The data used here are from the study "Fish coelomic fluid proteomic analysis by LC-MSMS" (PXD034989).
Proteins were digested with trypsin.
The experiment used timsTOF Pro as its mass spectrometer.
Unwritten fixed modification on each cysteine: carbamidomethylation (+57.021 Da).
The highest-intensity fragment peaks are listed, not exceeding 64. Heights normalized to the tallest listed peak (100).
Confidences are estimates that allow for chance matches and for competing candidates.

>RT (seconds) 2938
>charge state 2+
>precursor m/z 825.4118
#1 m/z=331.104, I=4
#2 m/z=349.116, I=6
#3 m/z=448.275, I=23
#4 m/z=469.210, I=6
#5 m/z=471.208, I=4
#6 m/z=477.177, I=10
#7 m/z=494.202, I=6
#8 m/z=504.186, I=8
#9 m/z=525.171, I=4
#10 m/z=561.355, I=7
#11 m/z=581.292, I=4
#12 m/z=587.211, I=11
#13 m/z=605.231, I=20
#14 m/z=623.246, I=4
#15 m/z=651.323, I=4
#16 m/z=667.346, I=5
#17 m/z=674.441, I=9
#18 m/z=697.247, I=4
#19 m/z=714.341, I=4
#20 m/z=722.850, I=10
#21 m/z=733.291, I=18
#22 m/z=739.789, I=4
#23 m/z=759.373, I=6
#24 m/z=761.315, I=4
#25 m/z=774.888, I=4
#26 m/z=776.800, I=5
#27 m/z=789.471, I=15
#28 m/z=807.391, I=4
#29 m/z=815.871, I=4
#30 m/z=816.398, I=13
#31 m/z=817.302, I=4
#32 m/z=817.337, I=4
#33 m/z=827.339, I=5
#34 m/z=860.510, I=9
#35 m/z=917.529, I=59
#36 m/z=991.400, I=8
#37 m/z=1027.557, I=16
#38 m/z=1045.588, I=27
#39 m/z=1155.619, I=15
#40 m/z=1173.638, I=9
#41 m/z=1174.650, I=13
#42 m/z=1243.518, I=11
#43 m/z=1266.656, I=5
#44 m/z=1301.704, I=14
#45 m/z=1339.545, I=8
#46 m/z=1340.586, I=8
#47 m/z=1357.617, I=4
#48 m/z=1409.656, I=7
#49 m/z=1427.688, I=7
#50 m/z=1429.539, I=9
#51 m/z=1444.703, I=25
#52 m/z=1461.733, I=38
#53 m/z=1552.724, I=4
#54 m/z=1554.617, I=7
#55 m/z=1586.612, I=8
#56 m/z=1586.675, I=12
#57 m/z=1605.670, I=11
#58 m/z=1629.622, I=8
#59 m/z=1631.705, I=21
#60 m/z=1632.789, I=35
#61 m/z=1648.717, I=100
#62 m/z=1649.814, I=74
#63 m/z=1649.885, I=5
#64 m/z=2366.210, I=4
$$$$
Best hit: TSCQQQGADLLSITK - firm
PTMs: only the fixed ones
Molecular formula: C67H116N20O26S
Mass error: +0.0 ppm
Intensity explained: 49%
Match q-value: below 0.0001
Order not fixed by the main ion series: S12-K15
Ions assigned: 331.104 -> b3-H2O, 349.116 -> b3, 448.275 -> y4, 477.177 -> b4, 504.186 -> int(SCQQ), 561.355 -> y5, 605.231 -> b5, 674.441 -> y6, 722.850 -> y13-NH3++, 733.291 -> b6, 774.888 -> y14++, 789.471 -> y7, 816.398 -> precursor-H2O++, 860.510 -> y8, 917.529 -> y9, 1045.588 -> y10, 1173.638 -> y11, 1301.704 -> y12, 1444.703 -> y13-NH3, 1461.733 -> y13, 1649.814 -> precursor